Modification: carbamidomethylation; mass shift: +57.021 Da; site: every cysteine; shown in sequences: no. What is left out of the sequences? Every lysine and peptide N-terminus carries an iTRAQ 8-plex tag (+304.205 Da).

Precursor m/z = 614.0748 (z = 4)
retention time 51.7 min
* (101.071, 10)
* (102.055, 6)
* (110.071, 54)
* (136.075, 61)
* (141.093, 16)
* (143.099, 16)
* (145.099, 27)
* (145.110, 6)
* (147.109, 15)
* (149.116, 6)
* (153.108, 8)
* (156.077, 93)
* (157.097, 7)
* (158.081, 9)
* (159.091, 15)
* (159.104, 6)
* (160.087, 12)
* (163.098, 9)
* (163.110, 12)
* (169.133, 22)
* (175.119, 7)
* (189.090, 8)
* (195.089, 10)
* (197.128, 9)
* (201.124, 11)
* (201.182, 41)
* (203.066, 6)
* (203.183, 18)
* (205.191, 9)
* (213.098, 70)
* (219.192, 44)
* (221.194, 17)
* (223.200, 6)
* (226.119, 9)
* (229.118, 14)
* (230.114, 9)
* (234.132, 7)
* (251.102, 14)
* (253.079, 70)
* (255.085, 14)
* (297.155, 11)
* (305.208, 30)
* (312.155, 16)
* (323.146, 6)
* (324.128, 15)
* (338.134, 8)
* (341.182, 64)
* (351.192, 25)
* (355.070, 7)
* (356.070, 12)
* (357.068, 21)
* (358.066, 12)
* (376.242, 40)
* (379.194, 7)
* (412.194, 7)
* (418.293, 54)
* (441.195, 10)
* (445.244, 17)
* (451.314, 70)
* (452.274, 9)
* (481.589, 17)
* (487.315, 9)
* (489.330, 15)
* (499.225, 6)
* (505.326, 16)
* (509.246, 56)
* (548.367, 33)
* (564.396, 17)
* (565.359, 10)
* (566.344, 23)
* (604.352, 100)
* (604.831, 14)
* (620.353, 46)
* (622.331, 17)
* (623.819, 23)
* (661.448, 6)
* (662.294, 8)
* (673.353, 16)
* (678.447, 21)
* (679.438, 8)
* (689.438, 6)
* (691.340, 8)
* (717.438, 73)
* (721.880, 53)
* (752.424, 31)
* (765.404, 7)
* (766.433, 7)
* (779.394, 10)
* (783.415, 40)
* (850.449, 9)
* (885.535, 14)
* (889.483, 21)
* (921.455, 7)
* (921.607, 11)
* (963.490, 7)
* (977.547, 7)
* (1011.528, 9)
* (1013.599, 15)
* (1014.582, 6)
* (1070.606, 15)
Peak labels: {"y1 +K": 451.314, "y2 +D": 566.344, "y3 +W": 752.424, "y4 +H": 889.483, "y4++": 445.244, "y7++ +DEL": 623.819, "y8++ +V": 673.353, "y9++ +P": 721.880, "y9+++": 481.589, "y10++ +D": 779.394, "b1 +L": 418.293, "b2 +S": 505.326, "b3 +N[Deamidated]": 620.353, "b4 +Y": 783.415, "b6 +LD": 1011.528, "b2-H2O": 487.315, "b4-H2O": 765.404, "internal DPV": 312.155, "internal PVDE": 441.195, "internal PVDELH": 691.340, "imm(E)": 102.055, "imm(H)": 110.071, "imm(Y)": 136.075, "imm(W)": 159.091}
Possible identities: {"LSN[Deamidated]YLDPVDELHWDK": 0.99}
Theoretical neutral mass: 2452.2736 Da | Mass error: -1.4 ppm | Protein match: Hemocyanin (C7M84_018729, A0A3R7PEN2) | Residues: 253-267 | Species: Penaeus vannamei | Stretches of unproven order: D9-L11

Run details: The specimen is from Penaeus vannamei. Conditions of this sample: material: hepatopancreas; treatment: white spot syndrome virus infection; time: 12 h post infection. Protein digestion was performed with trypsin. Acquisition instrument: Q Exactive HF.